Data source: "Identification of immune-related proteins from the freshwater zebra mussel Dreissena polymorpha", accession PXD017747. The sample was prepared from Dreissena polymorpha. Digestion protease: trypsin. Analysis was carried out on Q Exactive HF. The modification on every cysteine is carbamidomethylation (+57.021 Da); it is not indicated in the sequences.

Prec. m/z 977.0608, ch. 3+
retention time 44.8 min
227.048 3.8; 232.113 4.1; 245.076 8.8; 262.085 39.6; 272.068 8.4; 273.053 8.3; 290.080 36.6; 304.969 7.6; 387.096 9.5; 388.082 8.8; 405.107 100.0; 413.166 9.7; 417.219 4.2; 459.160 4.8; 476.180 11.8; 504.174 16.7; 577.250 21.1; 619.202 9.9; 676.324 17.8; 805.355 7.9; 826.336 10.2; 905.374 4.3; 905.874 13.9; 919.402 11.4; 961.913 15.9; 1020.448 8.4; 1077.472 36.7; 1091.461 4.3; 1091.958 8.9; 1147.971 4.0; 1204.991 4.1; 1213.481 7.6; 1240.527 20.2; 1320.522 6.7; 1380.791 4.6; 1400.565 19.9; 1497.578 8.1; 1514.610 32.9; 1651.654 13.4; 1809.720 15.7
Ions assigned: y3 +QNR = 417.219, y4 +C = 577.250, y5 +V = 676.324, y6 +E = 805.355, y7 +N = 919.402, y8 +T = 1020.448, y9 +G = 1077.472, y10 +Y = 1240.527, y11 +C = 1400.565, y12 +N = 1514.610, y13 +H = 1651.654, y13 2+ = 826.336, y15 +GT = 1809.720, y15 2+ = 905.374, y16 2+ +I = 961.913, y18 2+ +CV = 1091.461, y20 2+ +DE = 1213.481, b2 +CE = 290.080, b3 +D = 405.107, b4 +V = 504.174, b5 +D = 619.202, y12-NH3 = 1497.578, y20-NH3 2+ = 1204.991, b2-H2O = 272.068, b3-H2O = 387.096, a2 = 262.085, a4 = 476.180, int(ED) = 245.076, y18 2+ M+1 = 1091.958
First choice: CEDVDECVIGTHNCYGTNEVCQNR - very high, 99%
Matched intensity: 87%
Backbone bonds with an ion: 18 of 23
From protein: EGF-like domain-containing protein (DPMN_004896, A0A9D4MSG1)
Protein positions: 229-252
Taxon: Dreissena polymorpha